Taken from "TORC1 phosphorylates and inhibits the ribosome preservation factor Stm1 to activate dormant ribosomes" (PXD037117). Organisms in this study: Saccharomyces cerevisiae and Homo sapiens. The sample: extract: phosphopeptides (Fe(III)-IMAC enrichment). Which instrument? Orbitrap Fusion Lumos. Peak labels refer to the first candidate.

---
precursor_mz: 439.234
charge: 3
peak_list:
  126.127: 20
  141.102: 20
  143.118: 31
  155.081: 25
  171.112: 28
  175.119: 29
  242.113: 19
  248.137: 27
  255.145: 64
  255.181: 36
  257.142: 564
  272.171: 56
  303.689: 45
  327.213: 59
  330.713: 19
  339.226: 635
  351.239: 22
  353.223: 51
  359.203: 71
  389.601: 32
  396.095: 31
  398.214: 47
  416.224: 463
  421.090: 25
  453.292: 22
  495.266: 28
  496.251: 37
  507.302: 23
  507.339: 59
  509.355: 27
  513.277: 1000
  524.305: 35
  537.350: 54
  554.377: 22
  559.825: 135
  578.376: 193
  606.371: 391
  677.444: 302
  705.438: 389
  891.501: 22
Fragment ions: y(1) +R (175.119); y(2) +P (272.171); y(3) +S (359.203); y(4) +G (416.224); y(5) +P (513.277); y(5)++ (257.142); b(2) +VA (171.112); b(3) +R (327.213); b(5) +PL (537.350); y(2)-NH3 (255.145); y(4)-H2O (398.214); y(5)-H2O (495.266); y(5)-NH3 (496.251); y(5)-H2O++ (248.137); y(9)-H3PO4 (891.501); y(10)-H3PO4++ (524.305); y(11)-H3PO4++ (559.825); b(6)-H3PO4 (606.371); b(6)-H3PO4++ (303.689); b(7)-H3PO4 (705.438); b(7)-H3PO4++ (353.223); a(2) (143.118); a(5) (509.355); internal PG (155.081); internal PGS (242.113)
Best hit: VARPLS[Phospho]VPGSPR
Confidence in the match: almost certain
Mods: phosphorylation on S6; Formula: C54H95N18O18P; Matched intensity: 72%; Observed mass: 1314.680 Da